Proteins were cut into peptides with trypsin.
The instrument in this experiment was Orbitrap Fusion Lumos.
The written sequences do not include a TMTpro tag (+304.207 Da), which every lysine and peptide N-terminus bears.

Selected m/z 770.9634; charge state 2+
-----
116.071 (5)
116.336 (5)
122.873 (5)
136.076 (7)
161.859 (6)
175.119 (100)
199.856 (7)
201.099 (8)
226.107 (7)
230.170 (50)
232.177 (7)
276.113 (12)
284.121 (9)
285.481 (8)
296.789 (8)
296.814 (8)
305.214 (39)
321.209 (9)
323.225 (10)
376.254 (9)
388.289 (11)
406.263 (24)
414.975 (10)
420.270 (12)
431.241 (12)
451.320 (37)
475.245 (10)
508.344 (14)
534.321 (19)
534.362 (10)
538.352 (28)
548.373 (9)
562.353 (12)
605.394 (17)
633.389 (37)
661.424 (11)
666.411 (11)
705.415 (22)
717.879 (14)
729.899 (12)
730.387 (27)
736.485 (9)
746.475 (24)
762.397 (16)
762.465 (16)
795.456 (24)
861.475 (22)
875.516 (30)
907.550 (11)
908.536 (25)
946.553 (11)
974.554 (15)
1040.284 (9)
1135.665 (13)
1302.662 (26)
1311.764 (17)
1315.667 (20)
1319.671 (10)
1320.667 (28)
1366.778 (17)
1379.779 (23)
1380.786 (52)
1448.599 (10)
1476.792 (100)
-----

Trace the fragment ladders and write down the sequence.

Since the precursor at m/z 770.9634 has charge 2+, its neutral mass is 1539.912 Da.

y series, reading in from the C-terminus, initial value water plus a proton (19.018):
y1 451.320: +432.302 = K(+304.21)
y2 538.352: +87.032 = S
y3 666.411: +128.059 = Q
y4 795.456: +129.045 = E
y5 908.536: +113.080 = L/I
y7 1135.665: +227.129 = possibly A + R, or L/I + N, or Q + V (order not shown)
Step from the last y ion to MH+: 405.25 = T with the terminal +304.21

b-ion series, N-terminus onward, starting at 1.007 (a proton):
b1 406.263: +405.256 = T with the terminal +304.21
b2 534.321: +128.058 = Q
b3 633.389: +99.068 = V
b4 746.475: +113.086 = L/I
b5 875.516: +129.041 = E
From: last b ion; to: whole peptide (MH+ - H2O); difference: 647.39 = a gap, left open

The peptide comes out as TQVLEQSK, calculated mass 1539.912 Da. The mass differences alone cannot distinguish L from I.

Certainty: firm, 99%
What each peak is: 305.214 = intact tag | 406.263 = b1 | 451.320 = y1 | 534.321 = b2 | 538.352 = y2 | 605.394 = a3 | 633.389 = b3 | 666.411 = y3 | 746.475 = b4 | 795.456 = y4 | 875.516 = b5 | 908.536 = y5 | 1135.665 = y7